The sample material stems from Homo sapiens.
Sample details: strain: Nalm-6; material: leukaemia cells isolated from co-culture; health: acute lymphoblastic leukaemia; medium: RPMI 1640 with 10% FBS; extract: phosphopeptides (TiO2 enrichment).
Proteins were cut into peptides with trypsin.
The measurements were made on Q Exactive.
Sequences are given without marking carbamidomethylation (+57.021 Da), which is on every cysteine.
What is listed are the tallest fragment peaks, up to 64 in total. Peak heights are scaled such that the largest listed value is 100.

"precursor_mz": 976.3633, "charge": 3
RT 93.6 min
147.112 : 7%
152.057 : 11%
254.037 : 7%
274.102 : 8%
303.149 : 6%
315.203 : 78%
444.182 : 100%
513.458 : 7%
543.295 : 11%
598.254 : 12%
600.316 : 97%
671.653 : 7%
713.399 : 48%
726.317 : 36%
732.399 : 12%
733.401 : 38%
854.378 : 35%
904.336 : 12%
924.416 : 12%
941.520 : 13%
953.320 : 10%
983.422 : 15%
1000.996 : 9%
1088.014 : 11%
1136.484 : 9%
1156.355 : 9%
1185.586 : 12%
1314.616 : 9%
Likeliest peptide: GRDDPGQQET[Phospho]DS[Phospho]S[Phospho]EDEDIIGPMPAK
Chance of being right: 95%
Modifications: phosphorylation on T10, phosphorylation on S12 and phosphorylation on S13 | Molecular formula: C108H174N31O56P3S | Monoisotopic mass: 2926.0654 Da | Precursor mass error: +0.9 ppm | Bond coverage: 13 of 24 | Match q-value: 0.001 | Protein match: GPALPP motifs-containing protein 1 (GPALPP1, Q8IXQ4) | Position in protein: 129-153 | Protein's organism: Homo sapiens | Precursor neutral mass: 2926.068 Da | Order taken from the database: G1-D4, P5-G6, T10-S13, D15-E16, D17-I18, P21-M22, P23-A24
Peak assignments:
444.182,b4
600.316,y6
315.203,y3
713.399,y7
726.317,b7
854.378,b8
983.422,b9
941.520,y9
1185.586,y11
598.254,b6
543.295,y5
1314.616,y12
147.112,y1